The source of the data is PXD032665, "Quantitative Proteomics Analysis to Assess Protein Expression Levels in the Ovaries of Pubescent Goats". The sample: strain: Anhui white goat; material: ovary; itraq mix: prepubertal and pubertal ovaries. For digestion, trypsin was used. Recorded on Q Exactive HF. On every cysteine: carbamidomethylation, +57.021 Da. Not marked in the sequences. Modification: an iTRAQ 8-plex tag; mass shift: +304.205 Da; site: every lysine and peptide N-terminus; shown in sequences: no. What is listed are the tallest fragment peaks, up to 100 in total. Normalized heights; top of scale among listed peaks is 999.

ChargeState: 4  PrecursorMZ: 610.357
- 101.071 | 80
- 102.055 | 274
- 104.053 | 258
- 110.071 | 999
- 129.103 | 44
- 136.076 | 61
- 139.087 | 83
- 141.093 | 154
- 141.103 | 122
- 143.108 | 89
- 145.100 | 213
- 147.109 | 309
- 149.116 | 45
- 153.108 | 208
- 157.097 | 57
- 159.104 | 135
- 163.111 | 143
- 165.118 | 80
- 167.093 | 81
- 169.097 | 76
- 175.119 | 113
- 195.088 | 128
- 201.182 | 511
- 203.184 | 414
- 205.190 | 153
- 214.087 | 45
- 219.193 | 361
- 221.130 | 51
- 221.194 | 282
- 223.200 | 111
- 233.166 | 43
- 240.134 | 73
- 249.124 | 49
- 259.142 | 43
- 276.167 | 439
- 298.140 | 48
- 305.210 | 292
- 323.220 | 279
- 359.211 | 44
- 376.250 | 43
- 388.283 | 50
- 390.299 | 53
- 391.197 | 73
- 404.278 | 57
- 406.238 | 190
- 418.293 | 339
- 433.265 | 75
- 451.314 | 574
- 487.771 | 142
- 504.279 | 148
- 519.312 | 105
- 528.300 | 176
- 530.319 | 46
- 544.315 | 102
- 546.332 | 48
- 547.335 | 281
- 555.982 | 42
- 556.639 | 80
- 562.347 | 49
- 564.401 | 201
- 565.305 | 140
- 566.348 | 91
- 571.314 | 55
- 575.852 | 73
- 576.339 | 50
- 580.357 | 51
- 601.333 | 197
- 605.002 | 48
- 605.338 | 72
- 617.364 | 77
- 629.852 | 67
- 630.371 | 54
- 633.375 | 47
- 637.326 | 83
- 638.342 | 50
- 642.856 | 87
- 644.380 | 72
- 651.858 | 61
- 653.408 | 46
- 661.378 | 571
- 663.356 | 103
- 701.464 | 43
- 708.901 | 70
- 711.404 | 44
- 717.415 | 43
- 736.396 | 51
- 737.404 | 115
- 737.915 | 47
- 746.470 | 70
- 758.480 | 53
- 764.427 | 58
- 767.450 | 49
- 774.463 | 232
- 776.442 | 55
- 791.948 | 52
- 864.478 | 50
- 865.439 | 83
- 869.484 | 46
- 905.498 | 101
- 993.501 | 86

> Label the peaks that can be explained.
y1 +K 451.314
y2 +I 564.401
y3 +H 701.464
y4 +G 758.480
y6 2+ +KD 653.408
y8 2+ +LD 767.450
b1 +L 418.293
b2 +E 547.335
b3 +N 661.378
b4 +L 774.463
b5 +M 905.498
b10 2+ 869.484
a1 390.299
a3 633.375
a4 746.470
DKD internal 663.356
LDKD internal 776.442
E immonium 102.055
M immonium 104.053
H immonium 110.071
cleaved tag 305.210

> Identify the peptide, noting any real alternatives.
LENLMLDKDGHIK
Confidence: 99%

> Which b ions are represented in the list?
b1, b2, b3, b4, b5 and b10.

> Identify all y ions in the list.
y1, y2, y3, y4, y6 and y8.